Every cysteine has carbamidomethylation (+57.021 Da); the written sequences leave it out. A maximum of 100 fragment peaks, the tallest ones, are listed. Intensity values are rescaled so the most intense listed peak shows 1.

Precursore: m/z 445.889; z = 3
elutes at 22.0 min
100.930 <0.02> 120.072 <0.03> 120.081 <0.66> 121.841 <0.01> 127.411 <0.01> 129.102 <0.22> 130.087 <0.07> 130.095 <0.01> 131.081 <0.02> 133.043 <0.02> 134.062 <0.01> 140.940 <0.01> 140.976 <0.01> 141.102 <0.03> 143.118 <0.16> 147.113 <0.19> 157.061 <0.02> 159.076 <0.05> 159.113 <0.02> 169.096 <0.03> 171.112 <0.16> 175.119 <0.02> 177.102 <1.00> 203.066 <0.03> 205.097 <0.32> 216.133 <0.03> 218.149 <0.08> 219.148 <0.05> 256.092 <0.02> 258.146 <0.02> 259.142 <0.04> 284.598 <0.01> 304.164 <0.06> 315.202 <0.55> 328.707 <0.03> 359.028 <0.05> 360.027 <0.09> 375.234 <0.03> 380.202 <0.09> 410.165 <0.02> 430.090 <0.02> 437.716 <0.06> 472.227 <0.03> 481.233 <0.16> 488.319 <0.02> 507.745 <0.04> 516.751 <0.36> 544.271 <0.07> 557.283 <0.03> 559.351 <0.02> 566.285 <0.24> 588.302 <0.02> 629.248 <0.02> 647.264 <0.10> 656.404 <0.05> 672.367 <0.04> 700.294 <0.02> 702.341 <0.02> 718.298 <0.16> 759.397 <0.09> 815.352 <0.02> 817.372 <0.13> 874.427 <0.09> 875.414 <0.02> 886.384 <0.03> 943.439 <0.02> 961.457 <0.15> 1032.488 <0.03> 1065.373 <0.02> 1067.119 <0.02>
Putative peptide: GFVASDSKNDPAK
ID confidence: secure
Mods: none
Elemental formula: C57H90N16O21
Matched intensity: 81%
Order not fixed by the main ion series: G1-F2, N9-D10
Peak assignments:
- y1, 147.113
- y2, 218.149
- y3, 315.202
- y5, 544.271
- y6, 672.367
- y7, 759.397
- y7 2+, 380.202
- y8, 874.427
- y8 2+, 437.716
- y9, 961.457
- y9 2+, 481.233
- y10, 1032.488
- y10 2+, 516.751
- y11 2+, 566.285
- b2, 205.097
- b3, 304.164
- y1-H2O, 129.102
- y1-NH3, 130.087
- y9-H2O, 943.439
- y9-H2O 2+, 472.227
- y10-H2O 2+, 507.745
- y11-H2O 2+, 557.283
- a2, 177.102
- int(AS-CO), 131.081
- int(PA-CO), 141.102
- int(VA-CO), 143.118
- int(AS), 159.076
- int(PA), 169.096
- int(VA), 171.112
- int(SD), 203.066
- int(SK), 216.133
- int(VAS), 258.146
- immonium F, 120.081

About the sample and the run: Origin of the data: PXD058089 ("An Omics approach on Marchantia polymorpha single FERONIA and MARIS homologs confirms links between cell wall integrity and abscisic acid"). Biological source: Marchantia polymorpha. Sample details: run type: fraction series; material: thallus with rhizoids; pooled conditions: Tak-1, Tak-2, Mpfer-1, Mpmri-1; extract: strong cation exchange fractionation; fraction: SCX fraction 7. Protease for the digest: trypsin. Run on Q Exactive Plus, fragmented with HCD.